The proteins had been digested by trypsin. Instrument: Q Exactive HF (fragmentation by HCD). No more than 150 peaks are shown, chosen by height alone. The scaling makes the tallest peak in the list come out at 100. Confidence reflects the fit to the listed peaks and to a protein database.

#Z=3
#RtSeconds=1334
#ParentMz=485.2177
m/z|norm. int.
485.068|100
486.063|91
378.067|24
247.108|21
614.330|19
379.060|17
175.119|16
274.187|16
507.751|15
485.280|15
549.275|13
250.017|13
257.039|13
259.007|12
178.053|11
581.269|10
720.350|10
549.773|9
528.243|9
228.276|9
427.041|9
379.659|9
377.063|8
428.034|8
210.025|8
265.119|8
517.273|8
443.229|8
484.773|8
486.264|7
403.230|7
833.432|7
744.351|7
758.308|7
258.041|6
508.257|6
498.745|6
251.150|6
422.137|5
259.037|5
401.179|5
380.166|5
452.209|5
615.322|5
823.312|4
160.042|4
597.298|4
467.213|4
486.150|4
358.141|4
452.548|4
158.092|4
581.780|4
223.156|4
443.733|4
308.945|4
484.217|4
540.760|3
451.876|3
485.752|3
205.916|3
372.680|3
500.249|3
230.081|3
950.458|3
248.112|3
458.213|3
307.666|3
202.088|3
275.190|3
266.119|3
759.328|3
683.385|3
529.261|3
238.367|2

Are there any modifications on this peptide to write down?
Yes. Modification entry: oxidation on M3.

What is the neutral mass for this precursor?
From (m/z − 1.00728) × 3 we get 1452.631 Da.

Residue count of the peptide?
Residues: 11.

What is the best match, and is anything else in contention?
EYM[+15.9949]ERDPNEVR
Posterior probability: 99%

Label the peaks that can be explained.
158.09 y1-NH3; 175.12 y1; 265.12 a2; 266.12 a2 isotope; 274.19 y2; 275.19 y2 isotope; 307.67 y5^2+; 401.18 int(ERD); 403.23 y3; 422.14 b3-H2O; 443.23 y7^2+; 443.73 y7^2+ isotope; 498.75 y8-H2O^2+; 500.25 y4-NH3; 507.75 y8^2+; 508.26 y8^2+ isotope; 517.27 y4; 581.27 y9^2+; 597.30 y5-NH3; 614.33 y5